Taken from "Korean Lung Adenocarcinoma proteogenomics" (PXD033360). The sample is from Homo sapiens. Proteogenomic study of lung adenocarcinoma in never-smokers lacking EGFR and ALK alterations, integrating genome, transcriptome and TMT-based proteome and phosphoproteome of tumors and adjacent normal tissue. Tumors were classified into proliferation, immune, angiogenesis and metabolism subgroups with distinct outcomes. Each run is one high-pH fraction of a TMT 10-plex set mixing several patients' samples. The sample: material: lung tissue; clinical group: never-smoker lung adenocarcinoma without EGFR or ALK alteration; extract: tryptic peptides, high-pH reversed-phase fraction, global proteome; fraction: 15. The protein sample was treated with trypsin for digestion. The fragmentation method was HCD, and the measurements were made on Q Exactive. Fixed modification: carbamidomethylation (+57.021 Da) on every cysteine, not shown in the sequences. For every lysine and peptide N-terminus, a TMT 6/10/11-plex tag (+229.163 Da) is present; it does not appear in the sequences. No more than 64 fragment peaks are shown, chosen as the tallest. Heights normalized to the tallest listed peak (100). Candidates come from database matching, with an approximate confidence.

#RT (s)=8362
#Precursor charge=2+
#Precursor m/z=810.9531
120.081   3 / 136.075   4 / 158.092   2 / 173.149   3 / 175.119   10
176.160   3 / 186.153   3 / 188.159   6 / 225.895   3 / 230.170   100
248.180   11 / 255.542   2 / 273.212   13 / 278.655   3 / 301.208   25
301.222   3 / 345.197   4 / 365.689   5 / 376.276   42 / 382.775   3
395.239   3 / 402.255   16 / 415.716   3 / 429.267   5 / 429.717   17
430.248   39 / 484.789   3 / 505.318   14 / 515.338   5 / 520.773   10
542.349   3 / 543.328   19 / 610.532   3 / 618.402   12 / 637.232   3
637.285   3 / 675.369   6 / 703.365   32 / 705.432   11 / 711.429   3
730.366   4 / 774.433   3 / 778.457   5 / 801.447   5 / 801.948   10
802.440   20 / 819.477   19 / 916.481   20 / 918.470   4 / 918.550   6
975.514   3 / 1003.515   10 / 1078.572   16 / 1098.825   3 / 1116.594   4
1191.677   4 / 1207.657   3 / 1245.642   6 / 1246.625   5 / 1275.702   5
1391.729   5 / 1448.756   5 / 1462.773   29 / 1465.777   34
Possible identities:
* AELCVNSLEK 0.99
Mass error: -2.6 ppm; Bonds covered: 9 of 9; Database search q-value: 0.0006; Protein: Pro-cathepsin H (CTSH, P09668); Cleavage: one end was not made by the enzyme; Order not shown by the fragments: none
Peak labels: whole tag at 230.170; a1 at 273.212; b1 at 301.208; y1 at 376.276; a2 at 402.255; b2 at 430.248; y2 at 505.318; a3 at 515.338; b3 at 543.328; y3 at 618.402; a4 at 675.369; b4 at 703.365; y4 at 705.432; parent-18^2 at 801.948; b5 at 802.440; y5 at 819.477; b6 at 916.481; y6 at 918.550; a7 at 975.514; b7 at 1003.515; y7 at 1078.572; b8 at 1116.594; y8 at 1191.677; b9 at 1245.642